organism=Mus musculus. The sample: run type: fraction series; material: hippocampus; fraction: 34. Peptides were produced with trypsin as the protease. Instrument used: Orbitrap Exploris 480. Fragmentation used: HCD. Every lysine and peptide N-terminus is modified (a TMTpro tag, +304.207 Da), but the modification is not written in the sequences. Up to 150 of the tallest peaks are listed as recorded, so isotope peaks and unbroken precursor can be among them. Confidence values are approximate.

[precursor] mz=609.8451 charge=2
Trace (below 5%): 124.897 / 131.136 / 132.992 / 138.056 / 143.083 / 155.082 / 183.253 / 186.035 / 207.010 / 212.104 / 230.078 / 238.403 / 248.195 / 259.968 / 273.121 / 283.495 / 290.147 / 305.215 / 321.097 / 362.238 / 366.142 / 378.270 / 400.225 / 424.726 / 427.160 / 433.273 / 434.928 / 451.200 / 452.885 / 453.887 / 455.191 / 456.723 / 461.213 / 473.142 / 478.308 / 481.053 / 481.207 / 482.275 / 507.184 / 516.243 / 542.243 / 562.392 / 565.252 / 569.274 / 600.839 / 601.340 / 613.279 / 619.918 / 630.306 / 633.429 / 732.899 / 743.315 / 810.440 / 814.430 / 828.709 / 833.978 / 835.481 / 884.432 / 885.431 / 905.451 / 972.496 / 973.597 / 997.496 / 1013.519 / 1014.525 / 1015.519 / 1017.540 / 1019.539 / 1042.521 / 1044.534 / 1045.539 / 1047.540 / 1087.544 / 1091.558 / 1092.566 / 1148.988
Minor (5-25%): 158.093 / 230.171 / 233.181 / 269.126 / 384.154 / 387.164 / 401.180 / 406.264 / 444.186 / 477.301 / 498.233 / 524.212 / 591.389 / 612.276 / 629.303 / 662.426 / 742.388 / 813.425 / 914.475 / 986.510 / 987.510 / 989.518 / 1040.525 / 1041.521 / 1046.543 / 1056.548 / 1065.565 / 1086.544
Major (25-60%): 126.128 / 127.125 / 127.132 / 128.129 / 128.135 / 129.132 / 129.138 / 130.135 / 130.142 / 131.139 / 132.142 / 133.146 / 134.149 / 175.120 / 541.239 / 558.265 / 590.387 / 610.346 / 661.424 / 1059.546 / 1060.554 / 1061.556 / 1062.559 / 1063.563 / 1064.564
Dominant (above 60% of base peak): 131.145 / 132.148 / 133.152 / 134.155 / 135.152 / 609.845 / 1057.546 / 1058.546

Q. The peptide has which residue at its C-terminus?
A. That is arginine (R).

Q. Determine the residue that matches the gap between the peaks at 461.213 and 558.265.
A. Gap: 97.052 | Match: proline (P) | Residue mass: 97.053

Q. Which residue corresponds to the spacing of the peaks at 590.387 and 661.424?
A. The interval measures 71.037 and matches alanine (A), residue mass 71.037.

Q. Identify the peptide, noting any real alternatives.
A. TALAPGNDR
Assignment confidence: near certain, 99%
Next best: -

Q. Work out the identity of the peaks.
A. 126.128 [reporter ion], 127.125 [reporter ion], 127.132 [reporter ion], 128.129 [reporter ion], 128.135 [reporter ion], 129.132 [reporter ion], 129.138 [reporter ion], 130.135 [reporter ion], 130.142 [reporter ion], 131.136 [reporter ion], 131.139 [reporter ion], 131.145 [reporter ion], 132.142 [reporter ion], 132.148 [reporter ion], 133.146 [reporter ion], 133.152 [reporter ion], 134.149 [reporter ion], 134.155 [reporter ion], 135.152 [reporter ion], 158.093 [y1-NH3], 175.120 [y1], 269.126 [int(PGN)], 273.121 [y2-NH3], 290.147 [y2], 305.215 [tag ion], 378.270 [a1], 384.154 [int(PGND)], 387.164 [y3-NH3], 406.264 [b1], 444.186 [y4-NH3], 461.213 [y4], 477.301 [b2], 478.308 [b2 isotope], 541.239 [y5-NH3], 542.243 [y5-NH3 isotope], 558.265 [y5], 562.392 [a3], 590.387 [b3], 591.389 [b3 isotope], 600.839 [precursor-H2O 2+], 601.340 [precursor-H2O 2+ isotope], 609.845 [precursor 2+], 610.346 [precursor 2+ isotope], 612.276 [y6-NH3], 613.279 [y6-NH3 isotope], 629.303 [y6], 630.306 [y6 isotope], 633.429 [a4], 661.424 [b4], 662.426 [b4 isotope], 742.388 [y7], 813.425 [y8], 814.430 [y8 isotope]